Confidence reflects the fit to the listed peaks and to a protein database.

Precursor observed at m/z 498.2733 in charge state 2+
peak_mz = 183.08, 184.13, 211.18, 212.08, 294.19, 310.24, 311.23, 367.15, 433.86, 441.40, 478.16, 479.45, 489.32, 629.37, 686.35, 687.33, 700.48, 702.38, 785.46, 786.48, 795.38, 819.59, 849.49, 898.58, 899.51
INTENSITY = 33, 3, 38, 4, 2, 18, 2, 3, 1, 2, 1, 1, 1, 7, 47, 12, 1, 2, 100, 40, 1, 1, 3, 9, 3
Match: PLVGGMFFK [0.99]
Molecular formula: C49H74N10O10S | Calculated mass: 994.5310 Da | Precursor mass error: +1.0 ppm | Intensity explained: 95% | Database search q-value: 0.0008 | Source protein: Isoleucine--tRNA ligase (ileS, A0A9X5LTS6) | Position in protein: 396-404 | Taxon: Cutibacterium granulosum | Measured neutral mass: 994.532 Da | Cleavage: one end was not made by the enzyme
Interpreted peaks: [(183.08, "a2"), (211.18, "b2"), (294.19, "y2"), (310.24, "b3"), (367.15, "b4"), (441.40, "y3"), (629.37, "y5"), (686.35, "y6"), (687.33, "y6 M+1"), (702.38, "b7"), (785.46, "y7"), (786.48, "y7 M+1"), (849.49, "b8"), (898.58, "y8"), (899.51, "y8 M+1")]

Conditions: The sample was sourced from Cutibacterium granulosum DSM 20700. The protease used was trypsin. Instrument: Orbitrap Fusion Lumos, CID. Fragments were measured at unit resolution, so match them within 0.5 m/z.